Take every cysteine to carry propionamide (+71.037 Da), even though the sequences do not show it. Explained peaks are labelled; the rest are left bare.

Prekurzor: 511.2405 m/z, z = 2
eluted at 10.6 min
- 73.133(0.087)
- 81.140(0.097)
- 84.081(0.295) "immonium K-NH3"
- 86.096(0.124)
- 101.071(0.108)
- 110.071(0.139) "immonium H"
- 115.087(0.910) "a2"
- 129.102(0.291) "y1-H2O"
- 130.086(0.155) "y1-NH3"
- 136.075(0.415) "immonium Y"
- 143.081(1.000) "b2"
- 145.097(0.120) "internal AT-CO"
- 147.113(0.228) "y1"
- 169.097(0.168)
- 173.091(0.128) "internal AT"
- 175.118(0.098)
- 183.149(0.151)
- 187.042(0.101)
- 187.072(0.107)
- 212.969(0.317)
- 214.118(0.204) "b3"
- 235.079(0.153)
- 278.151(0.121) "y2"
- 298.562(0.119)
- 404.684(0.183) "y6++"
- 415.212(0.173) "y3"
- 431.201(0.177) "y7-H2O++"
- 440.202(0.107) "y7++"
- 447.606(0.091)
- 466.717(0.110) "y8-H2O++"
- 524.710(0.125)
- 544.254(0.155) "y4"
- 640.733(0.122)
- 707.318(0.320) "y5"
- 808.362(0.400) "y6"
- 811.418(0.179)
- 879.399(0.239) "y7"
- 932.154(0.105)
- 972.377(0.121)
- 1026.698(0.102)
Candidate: AAATYEHMK
Confidence in the match: 0.99
Mods: none
Calculated mass: 1020.4699 Da
Error: -3.3 ppm
Explained intensity: 70%
Cleavages seen: 7 of 8
From protein: Dehydrogenase/reductase SDR family member 11 (DHRS11, Q3ZBV9)
Neutral mass: 1020.466 Da

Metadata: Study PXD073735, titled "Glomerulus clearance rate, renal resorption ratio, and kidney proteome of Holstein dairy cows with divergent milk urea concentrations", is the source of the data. Organism(s): Bos taurus. Recorded for this sample: strain: German Holstein; material: kidney cortex and medulla; medium: total mixed ration, 15% crude protein. Protein cleavage by trypsin. The mass spectrometer used for acquisition was Q Exactive HF.